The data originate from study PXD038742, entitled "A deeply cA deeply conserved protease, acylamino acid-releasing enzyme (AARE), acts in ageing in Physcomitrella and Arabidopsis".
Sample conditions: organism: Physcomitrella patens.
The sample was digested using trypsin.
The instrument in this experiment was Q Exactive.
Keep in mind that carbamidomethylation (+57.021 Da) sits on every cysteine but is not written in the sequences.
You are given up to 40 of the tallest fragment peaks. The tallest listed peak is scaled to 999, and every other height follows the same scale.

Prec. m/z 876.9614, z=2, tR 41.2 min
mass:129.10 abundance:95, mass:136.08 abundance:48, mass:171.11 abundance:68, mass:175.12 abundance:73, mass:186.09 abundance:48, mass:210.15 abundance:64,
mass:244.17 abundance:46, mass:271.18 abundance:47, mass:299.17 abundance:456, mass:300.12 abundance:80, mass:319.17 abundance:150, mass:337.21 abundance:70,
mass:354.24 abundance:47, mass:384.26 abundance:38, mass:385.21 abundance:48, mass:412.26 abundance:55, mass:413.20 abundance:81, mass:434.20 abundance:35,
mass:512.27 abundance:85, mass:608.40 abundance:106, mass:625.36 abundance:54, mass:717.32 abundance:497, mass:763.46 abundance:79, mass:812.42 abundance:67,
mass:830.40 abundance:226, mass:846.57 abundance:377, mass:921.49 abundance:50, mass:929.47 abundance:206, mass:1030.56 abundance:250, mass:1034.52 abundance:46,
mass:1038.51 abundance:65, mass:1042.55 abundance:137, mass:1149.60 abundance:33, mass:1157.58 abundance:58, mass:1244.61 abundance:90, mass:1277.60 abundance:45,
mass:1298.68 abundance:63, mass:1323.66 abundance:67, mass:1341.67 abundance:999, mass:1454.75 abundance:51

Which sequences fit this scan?
LGQLPSDIVLPGEDGSR (prob. 0.99)

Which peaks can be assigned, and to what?
y(1) +R 175.12, y(3) +GS 319.17, y(4) +D 434.20, y(7) +PGE 717.32, y(8) +L 830.40, y(9) +V 929.47, y(10) +I 1042.55, y(11) +D 1157.58, y(12) +S 1244.61, y(13) +P 1341.67, y(14) +L 1454.75, b(2) +LG 171.11, b(3) +Q 299.17, b(4) +L 412.26, y(13)-H2O 1323.66, a(3) 271.18, a(4) 384.26, GQ internal 186.09, PSD internal 300.12, LPSD internal 413.20, PSDIV internal 512.27, PSDIVL internal 625.36

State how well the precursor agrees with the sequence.
Since the calculated m/z is 876.9600, the error works out to +1.6 ppm.

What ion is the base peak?
The peak at m/z 1341.67 is assigned to y(13), which represents the last 13 residues (PSDIVLPGEDGSR), charge 1+.

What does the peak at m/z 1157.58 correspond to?
m/z 1157.58 is due to y(11), that is, the last 11 residues (DIVLPGEDGSR), charge 1+.

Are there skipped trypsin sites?
None present.